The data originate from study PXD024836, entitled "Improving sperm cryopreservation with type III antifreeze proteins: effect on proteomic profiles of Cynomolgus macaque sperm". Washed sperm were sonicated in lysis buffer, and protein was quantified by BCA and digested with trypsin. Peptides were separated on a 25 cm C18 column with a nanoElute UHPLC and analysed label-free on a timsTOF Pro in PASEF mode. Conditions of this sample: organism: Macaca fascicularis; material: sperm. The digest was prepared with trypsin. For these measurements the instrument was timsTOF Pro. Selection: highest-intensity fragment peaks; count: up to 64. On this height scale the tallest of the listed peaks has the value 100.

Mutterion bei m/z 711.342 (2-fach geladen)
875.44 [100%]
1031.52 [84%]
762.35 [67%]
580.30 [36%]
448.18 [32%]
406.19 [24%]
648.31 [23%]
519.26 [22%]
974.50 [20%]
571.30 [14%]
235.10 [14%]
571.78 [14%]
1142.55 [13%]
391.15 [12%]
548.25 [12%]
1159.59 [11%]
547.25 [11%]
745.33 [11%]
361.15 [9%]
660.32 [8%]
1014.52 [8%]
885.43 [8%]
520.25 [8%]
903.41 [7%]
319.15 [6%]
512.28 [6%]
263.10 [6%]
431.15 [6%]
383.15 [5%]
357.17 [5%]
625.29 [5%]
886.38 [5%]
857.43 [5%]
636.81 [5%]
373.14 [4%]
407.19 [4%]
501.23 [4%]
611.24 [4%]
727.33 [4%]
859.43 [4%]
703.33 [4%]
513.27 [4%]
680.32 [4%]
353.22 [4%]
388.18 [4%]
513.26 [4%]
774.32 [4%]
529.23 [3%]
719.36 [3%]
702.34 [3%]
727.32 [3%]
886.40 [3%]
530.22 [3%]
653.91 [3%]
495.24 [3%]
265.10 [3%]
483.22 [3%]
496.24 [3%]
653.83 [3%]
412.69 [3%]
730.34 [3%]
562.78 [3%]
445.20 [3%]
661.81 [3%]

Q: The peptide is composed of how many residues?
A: The peptide is 13 residues long.

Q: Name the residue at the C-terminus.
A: Residue: lysine (K).

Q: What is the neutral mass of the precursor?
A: 1420.669 Da, where the mass equals 2 times (m/z − 1.00728).

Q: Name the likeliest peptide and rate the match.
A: DFQGVLNELSGDK
ID confidence: very high
Could also be: none in contention

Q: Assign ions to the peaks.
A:
319.15: y3
406.19: y4
519.26: y5
648.31: y6
762.35: y7
875.44: y8
974.50: y9
1031.52: y10
1159.59: y11
580.30: y11++
653.83: y12++
263.10: b2
391.15: b3
448.18: b4
547.25: b5
660.32: b6
903.41: b8
388.18: y4-H2O
745.33: y7-NH3
857.43: y8-H2O
571.30: y11-H2O++
571.78: y11-NH3++
373.14: b3-H2O
431.15: b4-NH3
529.23: b5-H2O
530.22: b5-NH3
886.38: b8-NH3
1142.55: b11-H2O
235.10: a2
702.34: precursor-H2O++
357.17: int(LNE)